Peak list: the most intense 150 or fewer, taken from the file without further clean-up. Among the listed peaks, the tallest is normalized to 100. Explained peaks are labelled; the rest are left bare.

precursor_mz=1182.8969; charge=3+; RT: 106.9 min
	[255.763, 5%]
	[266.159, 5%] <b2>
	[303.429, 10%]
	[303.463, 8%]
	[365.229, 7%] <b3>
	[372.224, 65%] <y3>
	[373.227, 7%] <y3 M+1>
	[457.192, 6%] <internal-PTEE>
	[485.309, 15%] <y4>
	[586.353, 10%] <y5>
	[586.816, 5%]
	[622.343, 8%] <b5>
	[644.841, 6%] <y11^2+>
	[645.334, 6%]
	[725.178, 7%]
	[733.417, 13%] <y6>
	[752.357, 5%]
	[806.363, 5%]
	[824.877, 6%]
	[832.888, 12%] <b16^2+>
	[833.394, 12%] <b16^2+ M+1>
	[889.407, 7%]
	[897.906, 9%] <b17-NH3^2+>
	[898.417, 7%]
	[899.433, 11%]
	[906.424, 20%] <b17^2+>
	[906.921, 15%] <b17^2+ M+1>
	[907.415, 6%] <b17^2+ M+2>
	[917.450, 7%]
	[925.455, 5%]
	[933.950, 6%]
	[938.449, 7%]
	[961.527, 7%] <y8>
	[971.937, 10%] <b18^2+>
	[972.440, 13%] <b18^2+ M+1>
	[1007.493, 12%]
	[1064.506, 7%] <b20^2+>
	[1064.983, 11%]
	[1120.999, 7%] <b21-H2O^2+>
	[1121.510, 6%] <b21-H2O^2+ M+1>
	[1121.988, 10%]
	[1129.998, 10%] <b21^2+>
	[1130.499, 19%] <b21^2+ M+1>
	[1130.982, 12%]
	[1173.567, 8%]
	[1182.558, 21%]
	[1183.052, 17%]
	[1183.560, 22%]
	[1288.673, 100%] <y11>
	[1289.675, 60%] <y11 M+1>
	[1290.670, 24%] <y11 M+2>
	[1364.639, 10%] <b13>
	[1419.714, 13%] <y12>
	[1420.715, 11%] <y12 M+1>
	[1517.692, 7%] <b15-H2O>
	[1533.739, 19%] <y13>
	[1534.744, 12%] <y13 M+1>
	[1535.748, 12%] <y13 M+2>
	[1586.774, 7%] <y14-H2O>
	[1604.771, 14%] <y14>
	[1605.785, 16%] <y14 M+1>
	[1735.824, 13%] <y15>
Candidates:
* KHVWAGAGSINENGNEFMANMPTEEVFTLPQK, 90%
Modifications: none
Calculated monoisotopic mass: 3545.6708 Da
Matched intensity: 74%
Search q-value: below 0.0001
From protein: Aminopeptidase (BATR1942_04990, A0ABM5LW09)
Protein positions: 226-257
Neutral mass: 3545.669 Da

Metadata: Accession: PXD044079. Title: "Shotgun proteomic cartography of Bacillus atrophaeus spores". Material from Bacillus atrophaeus ATCC 9372 was analysed. Recorded for this sample: strain: ATCC 9372; material: spores; extract: SDS-PAGE single band, trypsin digest. Enzyme used for proteolysis: trypsin. Note that the instrument was Q Exactive HF.